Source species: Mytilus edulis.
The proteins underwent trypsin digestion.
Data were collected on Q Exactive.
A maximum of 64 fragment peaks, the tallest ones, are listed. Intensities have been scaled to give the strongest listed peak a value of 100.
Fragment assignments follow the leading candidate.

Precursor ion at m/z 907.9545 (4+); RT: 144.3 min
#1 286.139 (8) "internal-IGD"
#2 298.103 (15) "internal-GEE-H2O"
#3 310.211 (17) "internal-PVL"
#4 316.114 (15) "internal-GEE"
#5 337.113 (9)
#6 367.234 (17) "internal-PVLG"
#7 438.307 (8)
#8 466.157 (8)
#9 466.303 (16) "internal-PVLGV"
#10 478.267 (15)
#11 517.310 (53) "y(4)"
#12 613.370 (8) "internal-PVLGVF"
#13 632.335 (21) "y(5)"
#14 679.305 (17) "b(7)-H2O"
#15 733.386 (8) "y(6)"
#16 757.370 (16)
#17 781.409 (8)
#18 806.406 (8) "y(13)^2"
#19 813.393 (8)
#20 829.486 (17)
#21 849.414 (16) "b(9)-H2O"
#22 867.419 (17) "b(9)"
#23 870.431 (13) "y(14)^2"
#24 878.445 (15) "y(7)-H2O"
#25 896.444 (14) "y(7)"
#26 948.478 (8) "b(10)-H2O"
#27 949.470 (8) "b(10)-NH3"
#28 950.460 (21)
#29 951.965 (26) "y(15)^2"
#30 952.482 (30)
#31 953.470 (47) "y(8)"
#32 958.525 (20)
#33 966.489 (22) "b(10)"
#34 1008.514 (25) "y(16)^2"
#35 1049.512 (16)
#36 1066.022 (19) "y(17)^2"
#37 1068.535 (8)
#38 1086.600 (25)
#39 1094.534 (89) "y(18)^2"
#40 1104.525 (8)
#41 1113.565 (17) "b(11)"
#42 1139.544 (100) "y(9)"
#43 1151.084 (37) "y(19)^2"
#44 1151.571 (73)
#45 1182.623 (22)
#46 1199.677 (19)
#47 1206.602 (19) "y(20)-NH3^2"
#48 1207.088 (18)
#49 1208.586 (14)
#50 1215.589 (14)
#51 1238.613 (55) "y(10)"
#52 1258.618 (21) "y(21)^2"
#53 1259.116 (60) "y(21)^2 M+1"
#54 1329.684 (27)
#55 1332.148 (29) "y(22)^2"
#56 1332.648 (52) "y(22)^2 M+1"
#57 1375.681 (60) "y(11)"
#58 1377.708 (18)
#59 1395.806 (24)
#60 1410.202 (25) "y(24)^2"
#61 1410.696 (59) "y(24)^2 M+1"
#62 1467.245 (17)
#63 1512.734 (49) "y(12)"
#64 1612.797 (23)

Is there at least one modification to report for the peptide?
No reportable modification.

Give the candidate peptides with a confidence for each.
GQGEEPVLGVFSQIGDLYQVHHVWGYTDLQTR
Conf.: almost certain
Alternative assignments: none close

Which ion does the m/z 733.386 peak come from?
At m/z 733.386 the ion is y(6), which denotes the last 6 residues (TDLQTR), charge 1+.

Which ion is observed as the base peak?
The ion at m/z 1139.544 is y(9), corresponding to the last 9 residues (WGYTDLQTR), charge 1+.

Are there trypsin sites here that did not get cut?
No, none.

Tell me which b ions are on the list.
b9, b10 and b11.